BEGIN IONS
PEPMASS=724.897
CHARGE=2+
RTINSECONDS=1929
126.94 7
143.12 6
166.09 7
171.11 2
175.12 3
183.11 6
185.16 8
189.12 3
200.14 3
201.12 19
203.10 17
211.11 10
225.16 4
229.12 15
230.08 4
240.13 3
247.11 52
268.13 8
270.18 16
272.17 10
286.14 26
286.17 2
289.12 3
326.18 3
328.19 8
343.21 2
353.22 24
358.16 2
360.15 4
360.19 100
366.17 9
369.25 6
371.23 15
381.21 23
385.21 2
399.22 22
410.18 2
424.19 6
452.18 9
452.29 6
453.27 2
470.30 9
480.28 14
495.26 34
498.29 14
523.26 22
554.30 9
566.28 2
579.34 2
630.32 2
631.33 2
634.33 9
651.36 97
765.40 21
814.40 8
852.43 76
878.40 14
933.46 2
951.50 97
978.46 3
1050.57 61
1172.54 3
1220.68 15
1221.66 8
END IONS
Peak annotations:
- GL-CO internal, 143.12
- GL internal, 171.11
- y1+, 175.12
- a2+, 201.12
- b2-H2O+, 211.11
- b2+, 229.12
- b3-H2O+, 268.13
- VGL internal, 270.18
- y2+, 272.17
- b3+, 286.14
- y3-NH3+, 326.18
- y3+, 343.21
- VGLV internal, 369.25
- a4+, 371.23
- b4-H2O+, 381.21
- b4+, 399.22
- a5+, 470.30
- b5-H2O+, 480.28
- b5+, 498.29
- y5+, 554.30
- b6-H2O+, 579.34
- y6-NH3+, 634.33
- y6+, 651.36
- y7+, 765.40
- y8+, 852.43
- y9+, 951.50
- y10+, 1050.57
- y12+, 1220.68
Proposed peptide: EVGLVVSNPPNAPR (firm)
Modified residues: none
Monoisotopic mass: 1447.7783 Da
Explained intensity: 61%
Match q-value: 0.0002
Observed mass: 1447.779 Da

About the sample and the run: Proteolysis: trypsin. The peptide ions were fragmented by HCD.